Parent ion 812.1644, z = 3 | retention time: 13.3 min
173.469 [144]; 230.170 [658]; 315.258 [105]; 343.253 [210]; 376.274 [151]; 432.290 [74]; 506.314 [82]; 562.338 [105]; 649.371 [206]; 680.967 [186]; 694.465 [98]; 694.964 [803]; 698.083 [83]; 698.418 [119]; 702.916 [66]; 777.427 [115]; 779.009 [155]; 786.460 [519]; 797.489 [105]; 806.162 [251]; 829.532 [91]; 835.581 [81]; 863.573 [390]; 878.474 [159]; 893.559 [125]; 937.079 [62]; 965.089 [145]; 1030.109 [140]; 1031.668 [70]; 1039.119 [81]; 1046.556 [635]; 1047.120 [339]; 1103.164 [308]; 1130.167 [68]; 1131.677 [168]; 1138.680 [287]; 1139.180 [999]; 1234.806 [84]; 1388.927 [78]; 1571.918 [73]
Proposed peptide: (+229.16)-IYK(+229.16)PAK(+229.16)PATQSGEK(+229.16)
Match confidence: firm, 99%
Modified residues: a TMT 6/10/11-plex tag on the N-terminus, a TMT 6/10/11-plex tag on K3, a TMT 6/10/11-plex tag on K6 and a TMT 6/10/11-plex tag on K14; Monoisotopic mass: 2433.4767 Da; Precursor mass error: -2.2 ppm; Bonds covered: 10 of 13; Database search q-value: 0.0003; Organism: Chaetomium thermophilum; Observed mass: 2433.471 Da; Residues whose order the peaks leave open: P4-A5, P7-A8, G12-E13
Fragment matches:
376.27  y1
562.34  y3
649.37  y4
777.43  y5
878.47  y6
1046.56  y8
1571.92  y11
786.46  y11++
965.09  y12++
698.08  y13+++
343.25  b1
506.31  b2
863.57  b3
432.29  b3++
1031.67  b5
1388.93  b6
694.96  b6++
779.01  b8++
829.53  b9++
893.56  b10++
937.08  b11++
1030.11  b13++
315.26  a1
835.58  a3
806.16  precursor-H2O+++
230.17  whole tag
698.42  y13+++ isotope

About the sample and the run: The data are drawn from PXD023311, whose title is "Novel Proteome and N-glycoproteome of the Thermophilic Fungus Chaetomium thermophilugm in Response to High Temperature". The sample was obtained from Thermochaetoides thermophila. Recorded for this sample: strain: CGMCC 3.17990; material: mycelium; medium: CCM medium; time: 3 days growth; temperature: 30, 50 and 55 °C mixed in one TMT set; fraction: 8. Digestion protease: trypsin. Acquisition: HCD on Q Exactive Plus.